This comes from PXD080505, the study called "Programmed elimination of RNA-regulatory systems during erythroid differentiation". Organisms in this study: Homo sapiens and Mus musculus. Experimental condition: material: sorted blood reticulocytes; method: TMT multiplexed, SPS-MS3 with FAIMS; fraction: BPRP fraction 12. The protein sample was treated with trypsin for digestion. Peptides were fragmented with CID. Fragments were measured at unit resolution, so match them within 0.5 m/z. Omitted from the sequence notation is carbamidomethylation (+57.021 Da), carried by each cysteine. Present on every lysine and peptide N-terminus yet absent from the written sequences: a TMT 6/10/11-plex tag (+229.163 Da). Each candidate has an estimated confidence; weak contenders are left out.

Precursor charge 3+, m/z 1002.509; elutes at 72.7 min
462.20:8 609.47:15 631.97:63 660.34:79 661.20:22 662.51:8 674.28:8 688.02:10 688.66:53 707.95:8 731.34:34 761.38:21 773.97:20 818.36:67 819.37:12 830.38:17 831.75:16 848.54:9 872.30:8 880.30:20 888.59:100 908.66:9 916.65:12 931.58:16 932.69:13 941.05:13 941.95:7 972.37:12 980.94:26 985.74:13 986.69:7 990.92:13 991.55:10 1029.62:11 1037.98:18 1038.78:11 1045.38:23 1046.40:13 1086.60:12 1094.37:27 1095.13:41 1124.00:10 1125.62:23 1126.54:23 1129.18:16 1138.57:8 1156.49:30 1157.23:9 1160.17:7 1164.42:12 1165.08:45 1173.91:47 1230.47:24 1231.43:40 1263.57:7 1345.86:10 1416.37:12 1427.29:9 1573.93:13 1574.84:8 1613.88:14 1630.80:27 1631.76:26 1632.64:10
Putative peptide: TMSIVSYNHLGNNDGQNLSAPLQFR
Probability: 99%
Modifications: only the fixed ones | Formula: C127[13C]4H206N37[15N]O41S | Calculated mass: 3004.5028 Da | Matched intensity: 65% | Bond coverage: 15 of 24 | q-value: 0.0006
Identified fragments: b2 = 462.20; b9 2+ = 631.97; y5 = 660.34; y5 isotope = 661.20; b4 = 662.51; b10 2+ = 688.66; y6 = 731.34; b5 = 761.38; b12 2+ = 773.97; y7 = 818.36; y7 isotope = 819.37; b6-H2O = 830.38; b6 = 848.54; y16 2+ = 872.30; b14 2+ = 888.59; y8 = 931.58; y17 2+ = 941.05; b16 2+ = 980.94; b17 2+ = 1037.98; y9 = 1045.38; y9 isotope = 1046.40; b18 2+ = 1094.37; b8 = 1125.62; b19-H2O 2+ = 1129.18; y10-NH3 = 1156.49; b20 2+ = 1173.91; y11 = 1230.47; y23-H2O 2+ = 1263.57; b24 2+ = 1416.37; y15 = 1630.80; y15 isotope = 1631.76